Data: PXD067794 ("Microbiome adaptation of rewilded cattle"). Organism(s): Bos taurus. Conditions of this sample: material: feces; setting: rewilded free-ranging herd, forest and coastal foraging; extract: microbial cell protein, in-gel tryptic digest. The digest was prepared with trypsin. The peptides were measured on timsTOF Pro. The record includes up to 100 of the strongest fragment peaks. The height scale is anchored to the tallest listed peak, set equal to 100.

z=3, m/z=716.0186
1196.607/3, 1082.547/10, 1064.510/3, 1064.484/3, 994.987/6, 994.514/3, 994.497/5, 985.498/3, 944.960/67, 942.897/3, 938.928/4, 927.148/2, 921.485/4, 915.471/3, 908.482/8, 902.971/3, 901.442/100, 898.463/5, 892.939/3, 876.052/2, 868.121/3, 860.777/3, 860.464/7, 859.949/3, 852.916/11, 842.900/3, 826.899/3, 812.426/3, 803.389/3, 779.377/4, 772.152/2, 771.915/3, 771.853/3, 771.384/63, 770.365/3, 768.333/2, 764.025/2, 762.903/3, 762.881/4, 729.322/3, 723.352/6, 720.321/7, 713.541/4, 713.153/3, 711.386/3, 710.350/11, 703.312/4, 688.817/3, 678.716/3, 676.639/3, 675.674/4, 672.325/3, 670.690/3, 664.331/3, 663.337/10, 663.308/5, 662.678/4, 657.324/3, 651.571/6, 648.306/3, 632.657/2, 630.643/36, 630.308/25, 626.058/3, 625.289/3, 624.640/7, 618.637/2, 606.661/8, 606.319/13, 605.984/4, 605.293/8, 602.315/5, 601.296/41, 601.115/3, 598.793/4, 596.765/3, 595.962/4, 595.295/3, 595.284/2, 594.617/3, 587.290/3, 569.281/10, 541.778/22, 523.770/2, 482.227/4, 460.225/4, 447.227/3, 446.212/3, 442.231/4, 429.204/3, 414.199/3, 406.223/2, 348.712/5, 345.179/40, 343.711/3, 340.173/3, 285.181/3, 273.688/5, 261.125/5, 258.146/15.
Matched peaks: 348.712 -> y6++; 406.223 -> y7++ +D; 898.463 -> y8 +S; 985.498 -> y9 +S; 1082.547 -> y10 +P; 541.778 -> y10++; 1196.607 -> y11 +N; 598.793 -> y11++; 672.325 -> y12++ +F; 771.384 -> y14++ +PT; 852.916 -> y15++ +Y; 901.442 -> y16++ +P; 944.960 -> y17++ +S; 630.308 -> y17+++; 994.497 -> y18++ +V; 258.146 -> b3 +SAV; 345.179 -> b4 +S; 442.231 -> b5 +P; 605.293 -> b6 +Y; 803.389 -> b8 +PT; 1064.510 -> b10 +FN; 663.337 -> y12-H2O++; 762.881 -> y14-NH3++; 892.939 -> y16-NH3++; 587.290 -> b6-H2O; 710.350 -> prec-NH3+++; 261.125 -> internal-PY; 447.227 -> internal-VSPY; 630.643 -> y17+++ 13C
Top candidate: SAVSPYPTFNPSSDVEALHK (prob. 0.99)
Modifications: none | Molecular formula: C96H144N24O32 | Calculated mass: 2145.0378 Da | Explained intensity: 61% | Cleavages seen: 12 of 19 | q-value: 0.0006